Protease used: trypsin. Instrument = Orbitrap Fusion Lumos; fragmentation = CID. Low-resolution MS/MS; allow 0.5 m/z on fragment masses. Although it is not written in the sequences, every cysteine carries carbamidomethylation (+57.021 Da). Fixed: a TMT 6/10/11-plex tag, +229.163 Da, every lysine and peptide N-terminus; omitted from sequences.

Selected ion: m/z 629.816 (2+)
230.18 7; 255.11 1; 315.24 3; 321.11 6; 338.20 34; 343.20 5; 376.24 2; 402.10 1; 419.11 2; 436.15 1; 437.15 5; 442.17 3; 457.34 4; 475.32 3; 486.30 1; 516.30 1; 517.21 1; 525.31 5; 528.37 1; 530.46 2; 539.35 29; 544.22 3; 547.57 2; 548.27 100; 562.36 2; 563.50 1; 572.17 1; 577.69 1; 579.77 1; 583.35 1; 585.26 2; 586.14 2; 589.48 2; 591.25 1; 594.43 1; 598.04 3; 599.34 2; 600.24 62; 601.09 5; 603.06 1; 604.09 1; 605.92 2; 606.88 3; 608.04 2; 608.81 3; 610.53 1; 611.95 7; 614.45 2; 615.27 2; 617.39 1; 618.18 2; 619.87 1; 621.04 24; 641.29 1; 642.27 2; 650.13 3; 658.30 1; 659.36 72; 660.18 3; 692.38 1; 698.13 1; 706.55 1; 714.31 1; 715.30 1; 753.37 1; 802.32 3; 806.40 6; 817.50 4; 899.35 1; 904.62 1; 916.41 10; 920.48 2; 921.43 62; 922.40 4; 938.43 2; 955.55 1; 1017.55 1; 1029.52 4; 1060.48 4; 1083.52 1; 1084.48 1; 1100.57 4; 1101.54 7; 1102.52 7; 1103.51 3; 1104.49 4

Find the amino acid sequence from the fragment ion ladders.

The precursor m/z of 629.816 at charge 2+ translates to a neutral mass of 1257.617 Da.

The y series goes from the C-terminus, and its starting value is water plus a proton (19.018):
y2 338.20: +319.18 = tentatively R + Y, order unknown
y4 600.24: +262.04 = tentatively D + F, or D + M(+15.99), or M + M, or V + Y, order unknown
y6 802.32: +202.08 = tentatively A + M, or D + S, or T + T, order unknown
y7 916.41: +114.09 = N
Difference between MH+ and the last y ion: 342.21 = L/I with the terminal +229.16

b ladder from the N-terminus, baseline proton = 1.007:
b1 343.20: +342.19 = L/I with the terminal +229.16
b2 457.34: +114.14 = N
b3 544.22: +86.88 = S
b4 659.36: +115.14 = D
b5 806.40: +147.04 = F
b6 921.43: +115.03 = D
From the end of the b ladder to the whole peptide (MH+, less water): 319.18 = tentatively R + Y, order unknown

Together the steps give LNSDFD[319.18], with each open stretch written as its mass. Any L could be I.

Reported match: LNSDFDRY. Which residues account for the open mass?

- RY: calculated 319.164, observed 319.18
Peptide mass: 1257.619 Da (calculated).

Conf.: 99%
Peak annotations: 338.20 [y2], 600.24 [y4], 802.32 [y6], 916.41 [y7], 343.20 [b1], 457.34 [b2], 544.22 [b3], 659.36 [b4], 806.40 [b5], 921.43 [b6], 539.35 [b7^2], 321.11 [y2-17], 1060.48 [b7-17], 315.24 [a1], 621.04 [prec-18^2], 601.09 [y4 13C], 660.18 [b4 13C], 922.40 [b6 13C]